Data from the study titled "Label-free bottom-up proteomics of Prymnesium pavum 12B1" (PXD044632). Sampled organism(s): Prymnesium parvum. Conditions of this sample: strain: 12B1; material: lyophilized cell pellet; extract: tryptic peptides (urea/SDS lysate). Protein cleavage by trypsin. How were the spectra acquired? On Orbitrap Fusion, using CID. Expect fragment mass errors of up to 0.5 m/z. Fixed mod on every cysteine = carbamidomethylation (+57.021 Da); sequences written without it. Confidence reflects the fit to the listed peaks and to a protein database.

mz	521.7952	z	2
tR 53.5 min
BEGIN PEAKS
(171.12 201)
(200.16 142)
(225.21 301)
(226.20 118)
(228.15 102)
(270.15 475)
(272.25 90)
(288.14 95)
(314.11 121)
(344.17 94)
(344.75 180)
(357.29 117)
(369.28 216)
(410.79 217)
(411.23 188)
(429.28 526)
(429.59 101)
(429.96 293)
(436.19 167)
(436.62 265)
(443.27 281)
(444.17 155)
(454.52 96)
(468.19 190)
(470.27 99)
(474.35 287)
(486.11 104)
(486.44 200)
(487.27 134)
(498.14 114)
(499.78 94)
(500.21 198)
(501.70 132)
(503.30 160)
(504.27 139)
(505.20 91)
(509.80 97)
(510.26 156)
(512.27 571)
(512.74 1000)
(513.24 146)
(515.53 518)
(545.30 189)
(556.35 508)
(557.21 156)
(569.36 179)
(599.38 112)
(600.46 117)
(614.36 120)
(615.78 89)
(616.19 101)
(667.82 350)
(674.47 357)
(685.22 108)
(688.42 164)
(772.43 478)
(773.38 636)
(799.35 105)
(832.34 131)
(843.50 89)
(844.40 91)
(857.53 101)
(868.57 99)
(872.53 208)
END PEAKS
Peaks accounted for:
288.14  y2 +LR
474.35  y4 +GE
545.30  y5 +A
674.47  y6 +E
773.38  y7 +V
872.53  y8 +V
171.12  b2 +VA
270.15  b3 +V
369.28  b4 +V
569.36  b6 +EA
868.57  b9 +GEL
512.74  p-H2O 2+
Sequence: VAVVEAGELR (confident, 99%)
Mods: none
Intensity explained: 29%
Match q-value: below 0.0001
From protein: Lycopene beta-cyclase (AB1Y20_013262, A0AB34IKQ5)
Taxon: Prymnesium parvum
Residues whose order the peaks leave open: V1-A2, G7-E8